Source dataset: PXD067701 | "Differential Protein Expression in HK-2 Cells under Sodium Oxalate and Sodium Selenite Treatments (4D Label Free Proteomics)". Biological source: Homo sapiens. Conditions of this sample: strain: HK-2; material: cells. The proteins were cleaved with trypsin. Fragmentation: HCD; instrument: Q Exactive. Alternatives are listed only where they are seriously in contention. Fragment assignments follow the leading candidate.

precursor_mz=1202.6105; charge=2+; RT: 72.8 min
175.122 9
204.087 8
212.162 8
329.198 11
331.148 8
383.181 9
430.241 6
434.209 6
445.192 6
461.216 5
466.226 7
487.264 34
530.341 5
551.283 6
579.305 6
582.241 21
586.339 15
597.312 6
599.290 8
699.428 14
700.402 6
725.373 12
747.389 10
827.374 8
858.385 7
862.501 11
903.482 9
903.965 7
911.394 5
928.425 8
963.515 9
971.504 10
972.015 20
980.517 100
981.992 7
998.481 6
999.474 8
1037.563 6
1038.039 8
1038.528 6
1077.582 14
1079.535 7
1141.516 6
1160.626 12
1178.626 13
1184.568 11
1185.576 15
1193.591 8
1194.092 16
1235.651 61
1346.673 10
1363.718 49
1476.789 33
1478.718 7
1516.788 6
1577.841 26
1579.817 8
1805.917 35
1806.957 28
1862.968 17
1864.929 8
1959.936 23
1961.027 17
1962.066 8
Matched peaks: y1 +R = 175.122, y3 +GP = 329.198, y4 +T = 430.241, y5 +G = 487.264, y6 +V = 586.339, y7 +L = 699.428, y8 +Y = 862.501, y10 +NT = 1077.582, y11 +T = 1178.626, y12 +G = 1235.651, y13 +Q = 1363.718, y14 +L = 1476.789, y15 +T = 1577.841, y17 +PM = 1805.917, y17²⁺ = 903.482, y18 +G = 1862.968, y19²⁺ +P = 980.517, b3 +LGC[+57.0215] = 331.148, b4 +N = 445.192, b8 = 827.374, b9 +T = 928.425, y11-H2O = 1160.626, y13-NH3 = 1346.673, y19-H2O²⁺ = 971.504, y19-NH3²⁺ = 972.015, b6-NH3 = 582.241, b9-NH3 = 911.394, prec-H2O²⁺ = 1193.591, prec-NH3²⁺ = 1194.092, internal PGPM = 383.181, internal PGPMTL = 597.312
Top hit: LGC[+57.0215]NPGPMTLQGTNTYLVGTGPR - secure
Mods: carbamidomethylation on C3; Calculated monoisotopic mass: 2403.1675 Da; Precursor mass error: +16.2 ppm; Share of listed intensity explained: 67%; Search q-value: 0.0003; Source protein: Endoribonuclease LACTB2 (LACTB2, Q53H82); Taxon: Homo sapiens; Precursor neutral mass: 2403.206 Da; Order not fixed by the main ion series: L1-C3, P7-M8, N14-T15, G21-P22